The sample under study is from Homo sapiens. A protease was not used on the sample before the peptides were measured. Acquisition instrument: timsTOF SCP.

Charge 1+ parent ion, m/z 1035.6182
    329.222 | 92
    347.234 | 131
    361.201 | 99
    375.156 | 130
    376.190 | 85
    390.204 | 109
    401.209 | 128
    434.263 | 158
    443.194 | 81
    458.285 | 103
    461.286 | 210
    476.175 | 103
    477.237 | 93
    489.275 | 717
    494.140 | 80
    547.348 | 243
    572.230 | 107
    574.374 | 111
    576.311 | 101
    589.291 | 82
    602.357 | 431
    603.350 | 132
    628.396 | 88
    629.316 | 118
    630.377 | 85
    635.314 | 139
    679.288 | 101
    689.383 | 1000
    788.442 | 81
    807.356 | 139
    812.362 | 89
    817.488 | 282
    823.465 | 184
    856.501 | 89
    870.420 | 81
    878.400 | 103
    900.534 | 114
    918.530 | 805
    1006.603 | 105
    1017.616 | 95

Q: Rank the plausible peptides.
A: VLFELSKTV
How sure: near certain

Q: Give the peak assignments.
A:
329.222,y3-H2O
347.234,y3
390.204,internal-LFE
434.263,y4
477.237,internal-FELS
489.275,b4
547.348,y5
602.357,b5
603.350,b5 13C
689.383,b6
817.488,b7
823.465,y7
900.534,b8-H2O
918.530,b8
1017.616,precursor-H2O

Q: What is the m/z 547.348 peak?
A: It is y5 at m/z 547.348: the last 5 residues (LSKTV), charge 1+.

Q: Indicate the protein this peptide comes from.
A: Phospholipid-transporting ATPase IH (ATP11A, P98196), residues 726 to 734.

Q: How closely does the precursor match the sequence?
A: Calc. m/z 1035.6085, error +9.4 ppm.

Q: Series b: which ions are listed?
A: b4, b5, b6, b7 and b8.